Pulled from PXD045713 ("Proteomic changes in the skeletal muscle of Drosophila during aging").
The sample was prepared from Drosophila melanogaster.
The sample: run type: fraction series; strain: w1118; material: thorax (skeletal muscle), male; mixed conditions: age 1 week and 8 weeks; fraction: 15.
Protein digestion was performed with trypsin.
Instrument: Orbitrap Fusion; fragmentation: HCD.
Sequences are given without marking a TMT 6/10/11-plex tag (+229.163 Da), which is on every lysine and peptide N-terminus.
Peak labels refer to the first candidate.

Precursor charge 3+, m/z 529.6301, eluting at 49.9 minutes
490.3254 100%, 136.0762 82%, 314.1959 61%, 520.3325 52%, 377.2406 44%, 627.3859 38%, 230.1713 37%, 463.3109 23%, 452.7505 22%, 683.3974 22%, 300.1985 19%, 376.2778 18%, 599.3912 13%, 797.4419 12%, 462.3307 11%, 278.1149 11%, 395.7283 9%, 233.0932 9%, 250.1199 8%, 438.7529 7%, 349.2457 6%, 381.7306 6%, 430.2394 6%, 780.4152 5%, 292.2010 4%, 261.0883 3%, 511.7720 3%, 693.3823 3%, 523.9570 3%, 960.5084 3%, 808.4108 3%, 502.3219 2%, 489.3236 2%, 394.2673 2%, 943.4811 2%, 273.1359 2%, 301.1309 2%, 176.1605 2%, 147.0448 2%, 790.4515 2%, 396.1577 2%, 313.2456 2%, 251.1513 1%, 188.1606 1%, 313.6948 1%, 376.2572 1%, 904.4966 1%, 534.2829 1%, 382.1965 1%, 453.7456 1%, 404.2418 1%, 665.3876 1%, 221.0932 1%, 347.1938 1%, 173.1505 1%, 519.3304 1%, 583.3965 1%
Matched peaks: y1 = 376.28 | y2 = 463.31 | y3 = 520.33 | y4 = 683.40 | y5 = 797.44 | y6 = 960.51 | b1 = 377.24 | b2 = 490.33 | b3 = 627.39 | b3²⁺ = 314.20 | b4 = 790.45 | b4²⁺ = 395.73 | b5 = 904.50 | b5²⁺ = 452.75 | b6²⁺ = 534.28 | y3-H2O = 502.32 | y4-H2O = 665.39 | y5-NH3 = 780.42 | y6-NH3 = 943.48 | a1 = 349.25 | a2 = 462.33 | a3 = 599.39 | precursor-NH3³⁺ = 523.96 | YG internal = 221.09 | YN-CO internal = 250.12 | LH internal = 251.15 | HY-CO internal = 273.14 | YN internal = 278.11 | HY internal = 301.13 | Imm-Y = 136.08 | intact tag = 230.17
Call: FLHYNYGSK [99%]
Modifications: only the fixed ones | Formula: C70[13C]8H113N15[15N]2O18 | Share of listed intensity explained: 87% | Cleavages seen: 8 of 8 | Protein's organism: Drosophila melanogaster | Measured neutral mass: 1585.868 Da | Residues whose order the peaks leave open: none